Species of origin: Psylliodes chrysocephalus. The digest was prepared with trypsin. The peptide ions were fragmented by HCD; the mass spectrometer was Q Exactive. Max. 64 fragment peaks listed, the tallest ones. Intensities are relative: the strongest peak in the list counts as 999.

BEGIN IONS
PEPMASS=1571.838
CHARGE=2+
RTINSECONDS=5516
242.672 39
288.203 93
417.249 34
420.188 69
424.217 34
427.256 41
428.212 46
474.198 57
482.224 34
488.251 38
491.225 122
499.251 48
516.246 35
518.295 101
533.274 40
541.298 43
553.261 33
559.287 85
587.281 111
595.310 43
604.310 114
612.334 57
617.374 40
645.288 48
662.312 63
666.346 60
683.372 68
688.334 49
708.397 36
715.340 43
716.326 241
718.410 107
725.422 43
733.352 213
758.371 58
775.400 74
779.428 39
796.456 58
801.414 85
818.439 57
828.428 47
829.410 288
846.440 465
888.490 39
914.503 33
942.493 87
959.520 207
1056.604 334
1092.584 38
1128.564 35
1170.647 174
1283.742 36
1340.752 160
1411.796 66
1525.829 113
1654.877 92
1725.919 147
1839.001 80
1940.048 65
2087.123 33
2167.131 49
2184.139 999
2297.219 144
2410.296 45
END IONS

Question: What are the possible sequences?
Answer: AYANALEIIPFTLAENAGLNPIQTVTELR (firm, 99%)

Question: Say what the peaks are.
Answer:
288.203  y2
417.249  y3
420.188  b4
427.256  internal ALEI
428.212  internal NALE
474.198  b5-NH3
491.225  b5
518.295  y4
587.281  b6-NH3
604.310  b6
715.340  b7-H2O
716.326  b7-NH3
718.410  y6
733.352  b7
818.439  a8
828.428  b8-H2O
829.410  b8-NH3
846.440  b8
942.493  b9-NH3
959.520  b9
1056.604  y9
1092.584  y20++
1170.647  y10
1283.742  y11
1340.752  y12
1411.796  y13
1525.829  y14
1654.877  y15
1725.919  y16
1839.001  y17
1940.048  y18
2087.123  y19
2184.139  b21
2297.219  b22